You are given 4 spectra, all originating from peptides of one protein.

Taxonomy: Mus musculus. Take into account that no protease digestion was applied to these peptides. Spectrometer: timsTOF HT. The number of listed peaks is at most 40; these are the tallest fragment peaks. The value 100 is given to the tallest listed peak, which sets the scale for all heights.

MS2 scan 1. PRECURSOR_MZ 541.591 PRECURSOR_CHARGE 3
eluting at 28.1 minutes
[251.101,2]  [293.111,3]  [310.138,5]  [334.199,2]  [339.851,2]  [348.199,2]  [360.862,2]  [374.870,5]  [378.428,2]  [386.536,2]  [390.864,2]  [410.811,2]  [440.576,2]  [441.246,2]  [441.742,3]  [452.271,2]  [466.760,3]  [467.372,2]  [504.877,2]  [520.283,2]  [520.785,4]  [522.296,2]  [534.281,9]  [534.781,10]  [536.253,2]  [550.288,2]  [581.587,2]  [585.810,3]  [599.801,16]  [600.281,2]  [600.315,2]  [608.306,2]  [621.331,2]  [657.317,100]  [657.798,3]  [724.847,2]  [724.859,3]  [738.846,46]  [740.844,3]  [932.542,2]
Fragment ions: y2-NH3 at 293.111; y2 at 310.138; b6++ at 348.199; b7++ at 441.246; b4-NH3 at 452.271; b8++ at 534.281; b8++ iso1 at 534.781; b9++ at 599.801; b10++ at 657.317; b11++ at 738.846
Plausible peptides: {"RVGRPEWWMDYQ": "firm, 99%"}

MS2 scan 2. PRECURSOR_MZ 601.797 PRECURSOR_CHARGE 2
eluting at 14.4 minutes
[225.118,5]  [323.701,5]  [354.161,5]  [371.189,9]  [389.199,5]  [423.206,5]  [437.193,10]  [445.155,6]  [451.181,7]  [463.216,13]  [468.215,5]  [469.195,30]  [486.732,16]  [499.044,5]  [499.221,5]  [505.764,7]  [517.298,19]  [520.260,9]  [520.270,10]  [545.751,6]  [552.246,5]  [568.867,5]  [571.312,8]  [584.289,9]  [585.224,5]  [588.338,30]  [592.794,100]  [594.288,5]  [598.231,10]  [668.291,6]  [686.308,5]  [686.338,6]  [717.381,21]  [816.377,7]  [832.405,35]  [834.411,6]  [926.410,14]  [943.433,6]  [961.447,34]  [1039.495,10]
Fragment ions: b3-NH3 at 354.161; b3 at 371.189; y3 at 389.199; internal-EDEA at 445.155; b8-H2O++ at 463.216; b4-H2O at 468.215; b4-NH3 at 469.195; y4 at 517.298; b9-NH3++ at 520.260; y5-NH3 at 571.312; y5 at 588.338; prec-H2O++ at 592.794; b5-NH3 at 598.231; b6-H2O at 668.291; b6 at 686.308; y6 at 717.381; y7 at 832.405; b8-NH3 at 926.410; b8 at 943.433; y8 at 961.447; b9-NH3 at 1039.495
Plausible peptides: {"QLEDEAKELQ": "firm, 99%"}

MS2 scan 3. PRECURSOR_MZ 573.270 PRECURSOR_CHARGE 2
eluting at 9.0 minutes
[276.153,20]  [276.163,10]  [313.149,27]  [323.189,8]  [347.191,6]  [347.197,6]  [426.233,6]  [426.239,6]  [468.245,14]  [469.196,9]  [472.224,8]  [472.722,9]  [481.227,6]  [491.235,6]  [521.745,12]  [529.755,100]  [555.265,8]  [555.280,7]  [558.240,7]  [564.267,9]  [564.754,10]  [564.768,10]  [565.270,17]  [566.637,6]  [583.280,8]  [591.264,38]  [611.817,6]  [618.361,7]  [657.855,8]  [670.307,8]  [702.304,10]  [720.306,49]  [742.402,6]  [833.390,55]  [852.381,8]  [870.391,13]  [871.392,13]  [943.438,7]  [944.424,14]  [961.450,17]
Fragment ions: y2 at 276.153; b3 at 313.149; y3 at 347.191; b4 at 426.233; internal-PQLE at 468.245; y8-H2O++ at 472.224; y8-NH3++ at 472.722; y8++ at 481.227; b9-NH3++ at 491.235; y9++ at 529.755; b5 at 555.280; prec-H2O++ at 564.267; prec-NH3++ at 564.754; prec-H2O++ iso1 at 564.768; y5 at 591.264; b6 at 670.307; y6-H2O at 702.304; y6 at 720.306; y7 at 833.390; b8-H2O at 852.381; b8 at 870.391; b8 iso1 at 871.392; y8-H2O at 943.438; y8-NH3 at 944.424; y8 at 961.450
Plausible peptides: {"SPQLEDEAKE": "firm, 99%"}

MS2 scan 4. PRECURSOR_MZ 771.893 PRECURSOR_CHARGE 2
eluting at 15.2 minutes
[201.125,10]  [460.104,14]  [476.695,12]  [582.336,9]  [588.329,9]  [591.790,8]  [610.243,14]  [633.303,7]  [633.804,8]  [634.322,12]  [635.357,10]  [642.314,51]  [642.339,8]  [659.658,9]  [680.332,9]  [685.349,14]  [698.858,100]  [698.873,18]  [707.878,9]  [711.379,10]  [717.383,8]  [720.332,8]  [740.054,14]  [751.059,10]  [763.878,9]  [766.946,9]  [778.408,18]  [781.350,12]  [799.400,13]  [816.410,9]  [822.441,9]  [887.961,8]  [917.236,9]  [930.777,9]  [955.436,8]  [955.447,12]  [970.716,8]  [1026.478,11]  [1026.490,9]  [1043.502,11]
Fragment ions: b5 at 582.336; y5 at 588.329; b11-H2O++ at 633.303; b11-NH3++ at 633.804; b11++ at 642.314; b12++ at 698.858; b6 at 711.379; y6 at 717.383; b8 at 955.447; b9 at 1026.490
Plausible peptides: {"RSPQLEDEAKELQ": "firm, 99%"}

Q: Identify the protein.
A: Proenkephalin-A (Penk, P22005).

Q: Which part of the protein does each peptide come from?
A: RSPQLEDEAKELQ (196-208), SPQLEDEAKE (197-206), QLEDEAKELQ (199-208), RVGRPEWWMDYQ (217-228).

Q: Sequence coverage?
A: 9% coverage, from 25 of 268 residues.